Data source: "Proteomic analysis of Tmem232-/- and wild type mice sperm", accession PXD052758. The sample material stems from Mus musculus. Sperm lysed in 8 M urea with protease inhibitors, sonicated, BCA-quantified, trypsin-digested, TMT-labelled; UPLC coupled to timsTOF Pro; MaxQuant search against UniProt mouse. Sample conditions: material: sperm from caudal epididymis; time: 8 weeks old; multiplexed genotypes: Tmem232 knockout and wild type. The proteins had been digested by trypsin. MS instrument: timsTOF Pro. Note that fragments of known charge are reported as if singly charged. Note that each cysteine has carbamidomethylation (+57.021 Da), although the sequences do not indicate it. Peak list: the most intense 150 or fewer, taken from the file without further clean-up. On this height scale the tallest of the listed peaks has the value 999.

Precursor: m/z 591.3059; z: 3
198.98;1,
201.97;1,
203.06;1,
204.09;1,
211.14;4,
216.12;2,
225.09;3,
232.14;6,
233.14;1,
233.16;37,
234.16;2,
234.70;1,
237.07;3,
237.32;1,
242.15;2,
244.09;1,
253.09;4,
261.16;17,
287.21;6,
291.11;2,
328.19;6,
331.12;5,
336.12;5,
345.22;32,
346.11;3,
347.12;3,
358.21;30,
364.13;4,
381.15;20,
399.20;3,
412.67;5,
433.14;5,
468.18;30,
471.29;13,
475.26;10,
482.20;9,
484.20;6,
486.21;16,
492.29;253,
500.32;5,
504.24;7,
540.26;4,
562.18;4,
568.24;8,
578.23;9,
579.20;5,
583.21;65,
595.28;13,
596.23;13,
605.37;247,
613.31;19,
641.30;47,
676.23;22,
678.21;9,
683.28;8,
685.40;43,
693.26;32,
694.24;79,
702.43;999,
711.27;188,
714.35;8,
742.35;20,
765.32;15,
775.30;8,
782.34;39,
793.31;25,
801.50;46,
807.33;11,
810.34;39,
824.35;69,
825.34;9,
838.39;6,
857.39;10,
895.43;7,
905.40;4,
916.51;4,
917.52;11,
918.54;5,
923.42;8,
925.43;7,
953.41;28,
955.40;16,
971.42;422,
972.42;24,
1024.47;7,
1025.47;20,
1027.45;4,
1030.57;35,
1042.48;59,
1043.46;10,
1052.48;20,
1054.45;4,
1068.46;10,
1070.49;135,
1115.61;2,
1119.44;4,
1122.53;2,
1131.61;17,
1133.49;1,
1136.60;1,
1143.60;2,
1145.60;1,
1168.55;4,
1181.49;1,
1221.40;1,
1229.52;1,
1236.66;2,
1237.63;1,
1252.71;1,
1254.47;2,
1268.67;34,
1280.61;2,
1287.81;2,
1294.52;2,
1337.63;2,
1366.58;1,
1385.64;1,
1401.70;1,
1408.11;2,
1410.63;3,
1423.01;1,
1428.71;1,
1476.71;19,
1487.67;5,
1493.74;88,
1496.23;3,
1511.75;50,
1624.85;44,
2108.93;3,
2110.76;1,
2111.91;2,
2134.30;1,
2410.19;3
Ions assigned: y2 +GR = 232.14, y3 +L = 345.22, y4 +F = 492.29, y5 +L = 605.37, y6 +P = 702.43, y7 +V = 801.50, y8 +D = 916.51, y9 +N = 1030.57, y10 +T = 1131.61, y11 +H = 1268.67, y13 +QD = 1511.75, y14 +I = 1624.85, b2 +FI = 261.16, b4 +QD = 504.24, b5 +H = 641.30, b6 +T = 742.35, b8 +ND = 971.42, b8++ = 486.21, b9 +V = 1070.49, b11 +PL = 1280.61, b12++ +F = 714.35, y3-NH3 = 328.19, y4-NH3 = 475.26, y6-NH3 = 685.40, y13-H2O = 1493.74, b7-H2O = 838.39, b8-H2O = 953.41, b9-H2O = 1052.48, a2 = 233.16, a5 = 613.31, a9 = 1042.48, int(IQ) = 242.15, int(QD) = 244.09, int(TND) = 331.12, int(PLF) = 358.21, int(QDH) = 381.15, int(DHTN) = 468.18, int(PLFL) = 471.29, int(QDHT) = 482.20, y2 iso1 = 233.14, a2 iso1 = 234.16, b8 iso1 = 972.42
Possible sequences:
  FIQDHTNDVPLFLGR | very high
Mods: none | Molecular formula: C81H122N22O23 | Precursor error: -5.3 ppm | Intensity explained: 75% | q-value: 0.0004 | Protein: Alpha-1-antitrypsin 1-6 (Serpina1f, Q9DCQ7) | Precursor neutral mass: 1770.896 Da | Order not shown by the fragments: Q3-D4, G14-R15